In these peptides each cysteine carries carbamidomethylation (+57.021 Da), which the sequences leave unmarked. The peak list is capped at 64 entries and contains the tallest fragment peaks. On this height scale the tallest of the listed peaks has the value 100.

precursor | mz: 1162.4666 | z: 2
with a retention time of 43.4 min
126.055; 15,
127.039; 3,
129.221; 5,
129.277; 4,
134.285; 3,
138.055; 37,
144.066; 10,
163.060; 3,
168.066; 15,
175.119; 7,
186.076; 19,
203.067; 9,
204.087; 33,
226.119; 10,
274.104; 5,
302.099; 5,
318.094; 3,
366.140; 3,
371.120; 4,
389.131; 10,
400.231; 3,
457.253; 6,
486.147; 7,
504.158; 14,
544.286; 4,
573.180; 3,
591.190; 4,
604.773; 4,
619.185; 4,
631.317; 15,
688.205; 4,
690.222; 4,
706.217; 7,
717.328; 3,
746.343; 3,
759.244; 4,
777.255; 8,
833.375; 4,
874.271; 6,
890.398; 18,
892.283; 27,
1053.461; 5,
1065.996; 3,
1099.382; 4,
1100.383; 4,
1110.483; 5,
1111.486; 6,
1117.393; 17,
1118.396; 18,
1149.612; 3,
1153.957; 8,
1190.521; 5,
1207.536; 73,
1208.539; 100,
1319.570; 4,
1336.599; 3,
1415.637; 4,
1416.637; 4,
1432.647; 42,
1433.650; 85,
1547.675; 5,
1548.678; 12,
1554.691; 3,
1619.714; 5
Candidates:
1. SDADDSDADPQPGYGSDSSGPQR - 0.99
Modifications: none
Molecular formula: C91H134N28O44
Precursor mass error: +3.3 ppm
Matched intensity: 62%
Bonds covered: 19 of 22
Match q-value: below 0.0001
Residues whose order the peaks leave open: S1-D2, P10-Q11, P21-Q22
Fragment assignments: {"175.119": "y1", "203.067": "b2", "226.119": "PQ internal", "274.104": "b3", "302.099": "DAD internal", "318.094": "DDS internal", "371.120": "b4-H2O", "389.131": "b4", "400.231": "y3", "457.253": "y4", "486.147": "b5-H2O", "504.158": "b5", "544.286": "y5", "573.180": "b6-H2O", "591.190": "b6", "631.317": "y6", "688.205": "b7-H2O", "706.217": "b7", "746.343": "y7", "759.244": "b8-H2O", "777.255": "b8", "833.375": "y8", "874.271": "b9-H2O", "890.398": "y9", "892.283": "b9", "1053.461": "y10", "1099.382": "b11-H2O", "1100.383": "b11-H2O 13C", "1110.483": "y11", "1111.486": "y11 13C", "1117.393": "b11", "1118.396": "b11 13C", "1153.957": "prec-NH3^2", "1207.536": "y12", "1208.539": "y12 13C", "1432.647": "y14", "1547.675": "y15"}

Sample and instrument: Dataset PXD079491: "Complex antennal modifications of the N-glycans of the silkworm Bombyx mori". Taxon: Bombyx mori. Sample conditions: extract: HILIC glycopeptide enrichment, trypsin in-solution digest. Digestion protease: trypsin. MS instrument: Q Exactive HF | fragmentation: HCD.